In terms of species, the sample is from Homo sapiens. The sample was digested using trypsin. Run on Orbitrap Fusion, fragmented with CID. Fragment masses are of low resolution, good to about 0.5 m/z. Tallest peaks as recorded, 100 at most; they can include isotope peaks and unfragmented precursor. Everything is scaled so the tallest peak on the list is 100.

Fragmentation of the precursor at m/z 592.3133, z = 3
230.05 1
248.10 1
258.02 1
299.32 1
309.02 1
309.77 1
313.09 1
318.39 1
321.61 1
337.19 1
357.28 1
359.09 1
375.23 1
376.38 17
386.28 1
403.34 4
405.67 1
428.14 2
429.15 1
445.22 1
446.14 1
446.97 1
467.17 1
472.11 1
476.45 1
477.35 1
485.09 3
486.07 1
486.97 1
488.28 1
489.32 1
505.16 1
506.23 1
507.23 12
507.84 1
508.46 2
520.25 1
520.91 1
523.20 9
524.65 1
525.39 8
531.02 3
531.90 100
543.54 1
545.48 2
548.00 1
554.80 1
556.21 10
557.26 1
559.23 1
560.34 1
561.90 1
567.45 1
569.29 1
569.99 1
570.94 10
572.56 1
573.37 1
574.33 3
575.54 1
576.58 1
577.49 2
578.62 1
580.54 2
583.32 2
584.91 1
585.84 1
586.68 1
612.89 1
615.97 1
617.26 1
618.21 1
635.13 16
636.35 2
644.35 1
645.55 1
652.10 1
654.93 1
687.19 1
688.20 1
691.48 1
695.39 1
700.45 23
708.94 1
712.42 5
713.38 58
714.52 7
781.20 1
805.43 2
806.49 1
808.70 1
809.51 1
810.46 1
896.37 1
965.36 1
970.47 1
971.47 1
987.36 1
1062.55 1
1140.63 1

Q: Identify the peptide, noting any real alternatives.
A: [TMT6plex]-EEGPAPC[Carbamidomethyl]K[Acetyl]QMK[TMT6plex] (confidence 0.99)

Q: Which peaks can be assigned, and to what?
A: 531.90 -> y6²⁺; 713.38 -> b5; 700.45 -> b10²⁺; 376.38 -> y1; 635.13 -> b9²⁺ or y3; 507.23 -> y2; 570.94 -> b8²⁺; 523.20 -> y6-NH3²⁺ or y6-H2O²⁺; 714.52 -> b5 iso1; 403.34 -> y4²⁺

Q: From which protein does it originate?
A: Ribosomal oxygenase 2 (RIOX2, Q8IUF8), residues 13 to 23.

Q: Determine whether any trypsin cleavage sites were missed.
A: No.

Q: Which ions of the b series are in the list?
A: b5, b8 and b10.

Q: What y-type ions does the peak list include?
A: y1, y2, y4 and y6.